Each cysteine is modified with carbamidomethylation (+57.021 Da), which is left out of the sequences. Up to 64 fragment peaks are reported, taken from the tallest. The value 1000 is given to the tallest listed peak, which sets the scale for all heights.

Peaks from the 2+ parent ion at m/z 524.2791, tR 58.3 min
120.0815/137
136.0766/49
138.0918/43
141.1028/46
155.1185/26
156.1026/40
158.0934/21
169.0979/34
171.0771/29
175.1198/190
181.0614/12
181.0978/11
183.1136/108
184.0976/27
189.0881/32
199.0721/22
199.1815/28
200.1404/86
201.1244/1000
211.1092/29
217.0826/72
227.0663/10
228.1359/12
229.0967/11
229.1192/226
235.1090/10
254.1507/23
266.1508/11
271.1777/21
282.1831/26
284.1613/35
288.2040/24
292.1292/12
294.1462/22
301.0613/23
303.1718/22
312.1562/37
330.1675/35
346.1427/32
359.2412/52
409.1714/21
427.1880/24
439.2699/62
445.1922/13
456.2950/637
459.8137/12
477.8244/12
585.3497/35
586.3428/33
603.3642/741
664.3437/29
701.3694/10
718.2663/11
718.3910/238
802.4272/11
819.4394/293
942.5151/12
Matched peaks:
m/z 175.1198: y1 +R
m/z 288.2040: y2 +L
m/z 359.2412: y3 +A
m/z 456.2950: y4 +P
m/z 603.3642: y5 +F
m/z 718.3910: y6 +D
m/z 819.4394: y7 +T
m/z 229.1192: b2 +N(deam)L
m/z 330.1675: b3 +T
m/z 445.1922: b4 +D
m/z 158.0934: y1-NH3
m/z 271.1777: y2-NH3
m/z 439.2699: y4-NH3
m/z 586.3428: y5-NH3
m/z 701.3694: y6-NH3
m/z 211.1092: b2-H2O
m/z 312.1562: b3-H2O
m/z 427.1880: b4-H2O
m/z 201.1244: a2
m/z 141.1028: internal PA-CO
m/z 169.0979: internal PA
m/z 189.0881: internal TD-CO
m/z 199.0721: internal TD-H2O
m/z 217.0826: internal TD
m/z 282.1831: internal PAL
m/z 120.0815: imm(F)
Putative IDs: {"N(deam)LTDFPALR": "99%"}
Chemical formula: C47H74N12O15
Theoretical neutral mass: 1046.5397 Da
Matched intensity: 83%
Protein match: EPM2A-interacting protein 1 (EPM2AIP1, Q7L775)
Residues: 430-438
Species: Homo sapiens

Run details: Sampled organism(s): Homo sapiens. Peptides were generated by digestion with trypsin. Fragmentation: HCD.